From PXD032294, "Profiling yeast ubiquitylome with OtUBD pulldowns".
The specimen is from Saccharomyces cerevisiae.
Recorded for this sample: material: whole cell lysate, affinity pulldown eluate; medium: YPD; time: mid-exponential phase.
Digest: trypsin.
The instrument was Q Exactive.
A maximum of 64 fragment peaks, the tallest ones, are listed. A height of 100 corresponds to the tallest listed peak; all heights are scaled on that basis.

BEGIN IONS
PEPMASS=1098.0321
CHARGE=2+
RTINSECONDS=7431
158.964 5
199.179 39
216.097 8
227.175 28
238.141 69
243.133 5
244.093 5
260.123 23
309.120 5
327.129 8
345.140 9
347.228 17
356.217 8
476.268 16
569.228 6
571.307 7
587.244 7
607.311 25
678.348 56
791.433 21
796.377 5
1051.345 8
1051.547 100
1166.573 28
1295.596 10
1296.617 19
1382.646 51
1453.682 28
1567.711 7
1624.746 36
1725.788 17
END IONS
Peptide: LIENTGNASEDPYIAMESLK 0.99
Modifications: none | Chemical formula: C94H151N23O35S | Backbone bonds with an ion: 13 of 19 | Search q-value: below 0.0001 | Protein match: Ubiquitin fusion degradation protein 4 (UFD4, P33202) | Residues: 175-194 | Neutral mass: 2194.050 Da | Residues whose order the peaks leave open: G6-N7, S9-E10, P12-Y13, S18-K20
Peak identities: 1051.547 is y9+, 678.348 is y6+, 1382.646 is y12+, 199.179 is a2+, 1624.746 is y15+, 227.175 is b2+, 1166.573 is y10+, 1453.682 is y13+, 607.311 is y5+, 791.433 is y7+, 347.228 is y3+, 1725.788 is y16+, 476.268 is y4+, 345.140 is int. ENT, 356.217 is b3+, 327.129 is int. ENT-H2O, 216.097 is int. NT, 571.307 is b5+, 796.377 is b8-NH3+, 243.133 is int. IE, 244.093 is int. EN